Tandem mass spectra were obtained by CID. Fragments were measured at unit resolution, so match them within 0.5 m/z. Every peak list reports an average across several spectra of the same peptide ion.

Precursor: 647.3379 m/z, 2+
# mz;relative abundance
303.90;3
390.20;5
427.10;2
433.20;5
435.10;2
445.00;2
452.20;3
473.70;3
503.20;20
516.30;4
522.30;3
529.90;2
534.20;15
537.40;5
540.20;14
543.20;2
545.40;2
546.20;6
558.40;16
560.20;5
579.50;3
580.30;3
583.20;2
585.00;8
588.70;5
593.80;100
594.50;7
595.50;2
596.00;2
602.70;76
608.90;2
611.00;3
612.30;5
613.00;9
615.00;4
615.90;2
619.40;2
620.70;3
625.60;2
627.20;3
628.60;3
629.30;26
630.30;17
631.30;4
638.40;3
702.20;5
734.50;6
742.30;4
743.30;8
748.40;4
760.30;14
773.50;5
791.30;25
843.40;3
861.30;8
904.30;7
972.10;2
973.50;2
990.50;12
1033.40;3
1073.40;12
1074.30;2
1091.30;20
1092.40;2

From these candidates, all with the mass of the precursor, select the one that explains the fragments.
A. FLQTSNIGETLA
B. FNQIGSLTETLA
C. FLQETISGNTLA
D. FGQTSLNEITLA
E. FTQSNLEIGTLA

Answer: B

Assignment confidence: secure
Fragment annotation:
  433.20 y4
  534.20 y5
  791.30 y8
  390.20 b3
  503.20 b4
  560.20 b5
  760.30 b7
  861.30 b8
  990.50 b9
  543.20 b5-NH3
  742.30 b7-H2O
  743.30 b7-NH3
  843.40 b8-H2O
  1073.40 b10-H2O
  629.30 y6-H2O or b6-H2O
  638.40 prec-H2O++
  1074.30 b10-H2O M+1